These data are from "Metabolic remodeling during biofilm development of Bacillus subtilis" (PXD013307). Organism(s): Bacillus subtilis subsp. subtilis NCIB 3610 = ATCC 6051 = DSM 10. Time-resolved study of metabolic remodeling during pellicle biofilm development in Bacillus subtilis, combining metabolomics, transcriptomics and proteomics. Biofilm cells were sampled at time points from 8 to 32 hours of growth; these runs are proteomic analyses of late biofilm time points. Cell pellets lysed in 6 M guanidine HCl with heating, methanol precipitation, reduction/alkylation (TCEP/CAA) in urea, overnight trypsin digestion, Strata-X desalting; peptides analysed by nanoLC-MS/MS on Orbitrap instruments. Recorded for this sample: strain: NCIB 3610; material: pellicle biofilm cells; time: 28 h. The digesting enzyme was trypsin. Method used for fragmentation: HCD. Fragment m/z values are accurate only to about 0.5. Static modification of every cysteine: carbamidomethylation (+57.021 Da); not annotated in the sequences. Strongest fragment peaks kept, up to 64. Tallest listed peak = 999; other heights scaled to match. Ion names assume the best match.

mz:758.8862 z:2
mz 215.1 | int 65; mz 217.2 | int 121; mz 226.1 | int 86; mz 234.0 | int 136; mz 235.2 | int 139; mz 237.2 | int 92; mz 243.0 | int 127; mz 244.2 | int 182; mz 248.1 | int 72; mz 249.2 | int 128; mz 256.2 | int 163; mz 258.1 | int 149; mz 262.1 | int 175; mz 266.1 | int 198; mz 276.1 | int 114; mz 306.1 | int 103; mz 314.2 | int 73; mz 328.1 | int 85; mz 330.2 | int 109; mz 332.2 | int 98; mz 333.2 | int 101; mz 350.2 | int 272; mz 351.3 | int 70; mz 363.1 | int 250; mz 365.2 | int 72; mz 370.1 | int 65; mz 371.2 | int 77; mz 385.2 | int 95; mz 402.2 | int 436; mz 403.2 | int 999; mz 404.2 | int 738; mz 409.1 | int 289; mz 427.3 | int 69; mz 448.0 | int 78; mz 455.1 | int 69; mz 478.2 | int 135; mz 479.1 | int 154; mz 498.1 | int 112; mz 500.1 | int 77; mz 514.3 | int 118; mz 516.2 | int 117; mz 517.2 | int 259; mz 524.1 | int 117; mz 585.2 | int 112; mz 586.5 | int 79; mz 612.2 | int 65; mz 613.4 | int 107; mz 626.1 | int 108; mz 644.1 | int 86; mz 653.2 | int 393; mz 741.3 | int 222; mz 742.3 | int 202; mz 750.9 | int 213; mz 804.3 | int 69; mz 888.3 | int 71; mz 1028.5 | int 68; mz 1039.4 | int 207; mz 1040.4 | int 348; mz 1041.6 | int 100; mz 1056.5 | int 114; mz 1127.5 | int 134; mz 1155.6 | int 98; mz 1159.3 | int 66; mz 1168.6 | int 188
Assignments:
y2+ +DK 262.1
y3+ +F 409.1
y4+ +D 524.1
y7++ +DLT 427.3
y9+ +GE 1039.4
y11++ +HK 653.2
b3+ +LVH 350.2
b4+ +K 478.2
b3-H2O+ 332.2
b5-H2O+ 517.2
b3+ iso1 351.3
Call: LVHKGEDLTDFDK
Assignment confidence: near certain, 99%
Theoretical neutral mass: 1515.7569 Da; Precursor mass error: +0.6 ppm; Bond coverage: 7 of 12; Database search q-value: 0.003; Residues the ladder does not order: L1-V2, G5-E6, D7-T9, D12-K13